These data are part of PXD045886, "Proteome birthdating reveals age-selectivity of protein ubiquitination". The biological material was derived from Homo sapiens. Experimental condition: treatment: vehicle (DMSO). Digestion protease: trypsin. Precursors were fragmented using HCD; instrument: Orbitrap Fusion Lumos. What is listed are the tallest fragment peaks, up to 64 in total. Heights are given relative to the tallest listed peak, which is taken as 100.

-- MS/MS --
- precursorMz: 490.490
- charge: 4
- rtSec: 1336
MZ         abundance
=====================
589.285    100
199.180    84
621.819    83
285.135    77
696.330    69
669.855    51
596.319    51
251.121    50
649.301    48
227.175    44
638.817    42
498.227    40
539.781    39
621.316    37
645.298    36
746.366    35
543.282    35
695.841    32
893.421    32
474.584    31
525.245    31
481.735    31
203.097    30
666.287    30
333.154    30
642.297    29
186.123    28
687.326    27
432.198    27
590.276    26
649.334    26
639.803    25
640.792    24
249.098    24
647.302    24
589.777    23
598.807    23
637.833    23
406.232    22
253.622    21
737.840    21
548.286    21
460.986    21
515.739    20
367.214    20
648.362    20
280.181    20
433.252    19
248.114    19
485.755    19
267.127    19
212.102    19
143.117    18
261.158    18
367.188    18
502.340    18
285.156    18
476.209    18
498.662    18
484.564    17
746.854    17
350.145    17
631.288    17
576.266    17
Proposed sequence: QHTTTNVFHFTFMSEK(+4.03), probability 85%
Formula: C88H123[2H]4N23O26S; Monoisotopic mass: 1957.9294 Da; Matched intensity: 30%; Bonds covered: 7 of 15; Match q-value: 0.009; Species: Homo sapiens; Order not shown by the fragments: Q1-T5, F8-H9, T11-M13, E15-K16
Fragment annotation: 589.285 is y9²⁺; 285.135 is b5²⁺; 649.301 is b11-NH3²⁺; 638.817 is y10²⁺; 746.366 is y6; 695.841 is y11²⁺; 893.421 is y7; 525.245 is b9-NH3²⁺; 666.287 is b6-NH3; 333.154 is b6-H2O²⁺; 687.326 is y11-NH3²⁺; 249.098 is b2-NH3; 737.840 is y12-NH3²⁺; 367.214 is y3; 280.181 is y2; 248.114 is b2-H2O; 350.145 is b3-NH3